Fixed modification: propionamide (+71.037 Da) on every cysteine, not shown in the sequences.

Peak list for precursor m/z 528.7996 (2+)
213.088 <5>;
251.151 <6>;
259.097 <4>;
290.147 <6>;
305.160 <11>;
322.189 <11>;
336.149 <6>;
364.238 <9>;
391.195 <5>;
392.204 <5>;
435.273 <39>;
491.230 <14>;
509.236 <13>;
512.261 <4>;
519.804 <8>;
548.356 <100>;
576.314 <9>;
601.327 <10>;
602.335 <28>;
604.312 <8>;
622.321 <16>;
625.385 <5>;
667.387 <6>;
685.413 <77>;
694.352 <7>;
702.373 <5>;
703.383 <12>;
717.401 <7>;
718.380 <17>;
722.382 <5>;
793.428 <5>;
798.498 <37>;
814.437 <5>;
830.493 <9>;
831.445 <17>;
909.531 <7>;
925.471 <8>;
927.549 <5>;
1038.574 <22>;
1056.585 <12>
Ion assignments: [(251.151, "internal LH"), (259.097, "b2"), (305.160, "y2-17"), (322.189, "y2"), (364.238, "internal LHL"), (435.273, "y3"), (491.230, "b4-18"), (509.236, "b4"), (548.356, "y4"), (604.312, "b5-18"), (622.321, "b5"), (685.413, "y5"), (717.401, "b6-18"), (798.498, "y6"), (909.531, "y7-18"), (927.549, "y7"), (1056.585, "prec")]
Possible sequences:
#1 EELHLIFR: 0.99
Modifications: none
Elemental formula: C49H77N13O13
Monoisotopic mass: 1055.5764 Da
Precursor mass error: +7.8 ppm
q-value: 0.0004
Protein: Cyclin-dependent kinase 18 (CDK18, Q07002)
Protein positions: 348-355

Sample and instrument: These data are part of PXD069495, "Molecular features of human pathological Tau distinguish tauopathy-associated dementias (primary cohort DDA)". The specimen is from Homo sapiens. Sample conditions: material: cerebral cortex; clinical group: chronic traumatic encephalopathy; extract: sarkosyl-insoluble fraction. The digest was prepared with trypsin. Spectra were acquired on timsTOF Pro.